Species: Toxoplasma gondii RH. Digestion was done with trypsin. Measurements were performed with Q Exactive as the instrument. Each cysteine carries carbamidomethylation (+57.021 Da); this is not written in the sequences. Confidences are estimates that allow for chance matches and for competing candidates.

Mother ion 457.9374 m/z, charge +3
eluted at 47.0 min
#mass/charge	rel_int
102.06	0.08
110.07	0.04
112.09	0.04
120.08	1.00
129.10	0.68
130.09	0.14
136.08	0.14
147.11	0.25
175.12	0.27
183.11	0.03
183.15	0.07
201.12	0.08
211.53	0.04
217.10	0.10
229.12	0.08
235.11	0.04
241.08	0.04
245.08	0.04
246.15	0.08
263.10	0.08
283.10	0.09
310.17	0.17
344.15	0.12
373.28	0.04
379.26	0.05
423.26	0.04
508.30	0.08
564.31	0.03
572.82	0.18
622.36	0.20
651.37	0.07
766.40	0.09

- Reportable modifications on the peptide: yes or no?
  Nope.

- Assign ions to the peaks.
  imm. E = 102.06; imm. R-NH3 = 112.09; y1+ = 175.12; y6++ = 379.26; y8++ = 508.30; y9-NH3++ = 564.31; y9++ = 572.82; y10++ = 622.36

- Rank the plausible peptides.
  KVEEELSLLRR 99%

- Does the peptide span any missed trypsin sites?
  Cleavage did not occur after K1 and R10; the total is 2.